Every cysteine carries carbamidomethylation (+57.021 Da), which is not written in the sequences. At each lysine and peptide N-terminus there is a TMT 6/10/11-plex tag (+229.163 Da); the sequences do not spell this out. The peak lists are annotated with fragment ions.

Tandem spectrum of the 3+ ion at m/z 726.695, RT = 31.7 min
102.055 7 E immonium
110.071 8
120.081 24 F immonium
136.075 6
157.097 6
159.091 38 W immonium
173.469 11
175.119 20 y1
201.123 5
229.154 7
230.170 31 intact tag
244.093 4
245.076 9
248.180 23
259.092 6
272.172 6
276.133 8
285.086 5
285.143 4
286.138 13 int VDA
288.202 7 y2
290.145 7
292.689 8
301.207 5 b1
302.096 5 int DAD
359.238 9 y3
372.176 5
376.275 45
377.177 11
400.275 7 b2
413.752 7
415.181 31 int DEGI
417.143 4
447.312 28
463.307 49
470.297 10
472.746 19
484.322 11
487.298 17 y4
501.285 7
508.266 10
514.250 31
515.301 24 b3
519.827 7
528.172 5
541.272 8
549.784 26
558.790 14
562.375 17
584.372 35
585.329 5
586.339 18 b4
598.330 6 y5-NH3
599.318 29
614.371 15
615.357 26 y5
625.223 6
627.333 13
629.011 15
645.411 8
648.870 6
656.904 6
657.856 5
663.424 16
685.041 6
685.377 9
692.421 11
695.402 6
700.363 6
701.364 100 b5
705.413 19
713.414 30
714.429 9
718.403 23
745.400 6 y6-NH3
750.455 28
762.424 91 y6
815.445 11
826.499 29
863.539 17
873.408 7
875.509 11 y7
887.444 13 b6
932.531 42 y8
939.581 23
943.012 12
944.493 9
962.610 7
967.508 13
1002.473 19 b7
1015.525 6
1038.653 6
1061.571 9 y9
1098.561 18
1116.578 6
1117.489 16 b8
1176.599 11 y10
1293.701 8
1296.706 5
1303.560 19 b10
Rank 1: AVDADWDDEGIFQQALR (99%)
Mods: only the fixed ones; Molecular formula: C93[13C]4H145N24[15N]O32; Theoretical neutral mass: 2177.0592 Da; Matched intensity: 41%; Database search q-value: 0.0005; Source protein: t-SNARE coiled-coil homology domain-containing protein (CTHT_0062890, G0SE89); Protein positions: 219-235; Species: Chaetomium thermophilum

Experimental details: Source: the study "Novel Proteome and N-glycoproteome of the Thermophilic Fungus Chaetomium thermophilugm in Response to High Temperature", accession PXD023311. The sample material stems from Thermochaetoides thermophila. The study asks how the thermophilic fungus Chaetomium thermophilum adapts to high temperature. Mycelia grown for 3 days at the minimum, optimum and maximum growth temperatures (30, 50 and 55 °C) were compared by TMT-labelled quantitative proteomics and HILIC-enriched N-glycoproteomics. The sample: strain: CGMCC 3.17990; material: mycelium; medium: CCM medium; time: 3 days growth; temperature: 30, 50 and 55 °C mixed in one TMT set; fraction: 5. Cleavage enzyme: trypsin. Instrument: Q Exactive Plus; fragmentation: HCD.